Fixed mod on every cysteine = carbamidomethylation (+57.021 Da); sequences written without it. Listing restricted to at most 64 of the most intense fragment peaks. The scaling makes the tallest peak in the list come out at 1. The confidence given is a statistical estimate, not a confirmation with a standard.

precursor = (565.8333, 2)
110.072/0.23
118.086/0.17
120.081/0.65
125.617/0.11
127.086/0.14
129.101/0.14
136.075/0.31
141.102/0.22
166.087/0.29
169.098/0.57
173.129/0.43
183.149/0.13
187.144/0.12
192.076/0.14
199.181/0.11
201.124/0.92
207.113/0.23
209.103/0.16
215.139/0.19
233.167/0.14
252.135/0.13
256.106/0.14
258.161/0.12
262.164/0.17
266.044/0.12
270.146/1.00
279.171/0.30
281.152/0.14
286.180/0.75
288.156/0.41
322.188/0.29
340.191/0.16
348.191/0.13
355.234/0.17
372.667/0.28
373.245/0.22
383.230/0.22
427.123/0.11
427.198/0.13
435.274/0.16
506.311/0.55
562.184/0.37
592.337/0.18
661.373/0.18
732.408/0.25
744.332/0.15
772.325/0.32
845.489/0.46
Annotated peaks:
118.086,y1
286.180,y3
322.188,b3
435.274,b4
506.311,b5
732.408,b7
845.489,b8
340.191,int PEL
110.072,Imm-H
Best candidate: LAHLAPELPAV (prob. 0.99)
Formula: C53H87N13O14; Precursor error: +2.2 ppm; Cleavages seen: 6 of 10; Species: Danio rerio; Measured neutral mass: 1129.652 Da; Order taken from the database: L1-H3, P6-E7, P9-A10

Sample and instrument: The sample analysed here came from Danio rerio. Recorded for this sample: material: gut; genotype: wild type. Protein cleavage by trypsin. MS/MS on Orbitrap Exploris 480, fragmentation by HCD.